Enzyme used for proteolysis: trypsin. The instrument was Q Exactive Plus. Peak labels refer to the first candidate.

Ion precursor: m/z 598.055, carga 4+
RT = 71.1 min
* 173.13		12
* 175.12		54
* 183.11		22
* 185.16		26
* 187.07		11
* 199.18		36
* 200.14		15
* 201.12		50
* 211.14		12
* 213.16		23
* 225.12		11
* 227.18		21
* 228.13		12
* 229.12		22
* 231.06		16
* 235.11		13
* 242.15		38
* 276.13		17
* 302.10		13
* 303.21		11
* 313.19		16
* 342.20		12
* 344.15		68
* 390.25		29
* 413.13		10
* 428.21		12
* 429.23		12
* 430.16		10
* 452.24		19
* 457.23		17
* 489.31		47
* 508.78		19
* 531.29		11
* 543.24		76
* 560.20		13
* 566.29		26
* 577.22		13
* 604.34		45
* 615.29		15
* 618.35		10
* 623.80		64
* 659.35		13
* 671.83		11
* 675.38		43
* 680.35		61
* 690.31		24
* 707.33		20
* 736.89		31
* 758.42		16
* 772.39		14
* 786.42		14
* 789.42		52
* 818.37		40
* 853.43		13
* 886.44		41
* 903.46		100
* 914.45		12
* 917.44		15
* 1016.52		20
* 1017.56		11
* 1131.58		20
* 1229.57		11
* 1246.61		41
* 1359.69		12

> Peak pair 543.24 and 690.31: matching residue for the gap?
The gap amounts to 147.07; the matching residue is phenylalanine (F) at residue mass 147.07.

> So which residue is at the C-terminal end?
Arginine, symbol R.

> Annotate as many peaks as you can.
175.12 [y1] | 303.21 [y2] | 390.25 [y3] | 489.31 [y4] | 604.34 [y5] | 675.38 [y6] | 789.42 [y7] | 903.46 [y8] | 452.24 [y8(2+)] | 508.78 [y9(2+)] | 1131.58 [y10] | 566.29 [y10(2+)] | 1246.61 [y11] | 623.80 [y11(2+)] | 1359.69 [y12] | 680.35 [y12(2+)] | 736.89 [y13(2+)] | 786.42 [y14(2+)] | 242.15 [b2] | 313.19 [b3] | 428.21 [b4] | 543.24 [b5] | 690.31 [b6] | 818.37 [b7] | 917.44 [b8] | 772.39 [y7-17] | 886.44 [y8-17] | 1229.57 [y11-17] | 615.29 [y11-17(2+)] | 671.83 [y12-17(2+)] | 225.12 [b2-17] | 185.16 [int(VL-28)] | 187.07 [int(AD)] | 199.18 [int(LL-28)] | 200.14 [int(QV-28)] | 201.12 [int(LD-28)] | 213.16 [int(VL)] | 227.18 [int(LL)] | 228.13 [int(QV)] | 229.12 [int(LD)] | 231.06 [int(DD)] | 276.13 [int(FQ)] | 302.10 [int(ADD)] | 342.20 [int(LLD)] | 344.15 [int(LDD)] | 430.16 [int(QADD)] | 457.23 [int(LLDD)]

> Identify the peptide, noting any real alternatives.
1) IQADDFQVLLDDINNADVSKR (very high, 99%)

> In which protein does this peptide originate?
AAA+ ATPase domain-containing protein (PHATRDRAFT_42728, B7FPB9), residues 482 to 502.

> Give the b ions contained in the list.
b2, b3, b4, b5, b6, b7 and b8.

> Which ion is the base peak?
The peak at m/z 903.46 is assigned to y8, which represents the last 8 residues (NNADVSKR), charge 1+.

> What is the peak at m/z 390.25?
That's y3 at m/z 390.25, in other words the last 3 residues (SKR), charge 1+.